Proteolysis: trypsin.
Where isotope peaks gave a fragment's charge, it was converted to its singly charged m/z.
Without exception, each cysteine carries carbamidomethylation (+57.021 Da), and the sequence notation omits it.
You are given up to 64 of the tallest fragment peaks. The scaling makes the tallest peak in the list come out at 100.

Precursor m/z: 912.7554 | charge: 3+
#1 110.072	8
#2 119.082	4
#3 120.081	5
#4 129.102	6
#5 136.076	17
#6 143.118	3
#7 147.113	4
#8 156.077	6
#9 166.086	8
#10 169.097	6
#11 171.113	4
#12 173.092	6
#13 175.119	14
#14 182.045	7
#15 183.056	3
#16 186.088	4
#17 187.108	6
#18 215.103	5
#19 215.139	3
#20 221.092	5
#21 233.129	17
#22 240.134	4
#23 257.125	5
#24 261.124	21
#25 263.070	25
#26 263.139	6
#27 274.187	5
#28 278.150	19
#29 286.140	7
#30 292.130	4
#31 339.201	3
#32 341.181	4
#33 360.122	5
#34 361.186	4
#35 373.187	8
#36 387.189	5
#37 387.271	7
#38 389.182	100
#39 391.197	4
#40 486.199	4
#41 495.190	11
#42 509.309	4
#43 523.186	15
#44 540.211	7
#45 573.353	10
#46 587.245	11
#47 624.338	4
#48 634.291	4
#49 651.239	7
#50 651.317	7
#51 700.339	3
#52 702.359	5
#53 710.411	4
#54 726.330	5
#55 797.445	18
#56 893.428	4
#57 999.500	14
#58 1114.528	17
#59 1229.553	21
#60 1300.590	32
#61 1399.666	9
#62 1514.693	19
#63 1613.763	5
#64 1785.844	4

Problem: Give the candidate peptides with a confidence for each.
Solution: YGSGSGQQSVTAVDVADDSN(deam)SHWLVR
Chance of being right: 98%

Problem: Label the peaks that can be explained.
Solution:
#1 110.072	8 imm H
#2 119.082	4 ?
#3 120.081	5 ?
#4 129.102	6 ?
#5 136.076	17 imm Y
#6 143.118	3 ?
#7 147.113	4 ?
#8 156.077	6 ?
#9 166.086	8 ?
#10 169.097	6 ?
#11 171.113	4 ?
#12 173.092	6 ?
#13 175.119	14 y1
#14 182.045	7 ?
#15 183.056	3 ?
#16 186.088	4 ?
#17 187.108	6 ?
#18 215.103	5 ?
#19 215.139	3 ?
#20 221.092	5 b2
#21 233.129	17 ?
#22 240.134	4 ?
#23 257.125	5 ?
#24 261.124	21 ?
#25 263.070	25 ?
#26 263.139	6 ?
#27 274.187	5 y2
#28 278.150	19 ?
#29 286.140	7 AVD internal
#30 292.130	4 ?
#31 339.201	3 ?
#32 341.181	4 ?
#33 360.122	5 ?
#34 361.186	4 ?
#35 373.187	8 ?
#36 387.189	5 TAVD internal
#37 387.271	7 y3
#38 389.182	100 ?
#39 391.197	4 ?
#40 486.199	4 ?
#41 495.190	11 ?
#42 509.309	4 ?
#43 523.186	15 ?
#44 540.211	7 ?
#45 573.353	10 y4
#46 587.245	11 ?
#47 624.338	4 ?
#48 634.291	4 ?
#49 651.239	7 ?
#50 651.317	7 ?
#51 700.339	3 y12(2+)
#52 702.359	5 ?
#53 710.411	4 y5
#54 726.330	5 ?
#55 797.445	18 y6
#56 893.428	4 y16(2+)
#57 999.500	14 y8
#58 1114.528	17 y9
#59 1229.553	21 y10
#60 1300.590	32 y11
#61 1399.666	9 y12
#62 1514.693	19 y13
#63 1613.763	5 y14
#64 1785.844	4 y16

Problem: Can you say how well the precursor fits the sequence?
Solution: +0.8 ppm, based on a calculated m/z of 912.7547.

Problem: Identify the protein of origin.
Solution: SFRICE_015383 (LOC118262287, A0A2H1VUB8, Spodoptera frugiperda), residues 59 to 84.

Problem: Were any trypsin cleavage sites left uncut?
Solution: It has none.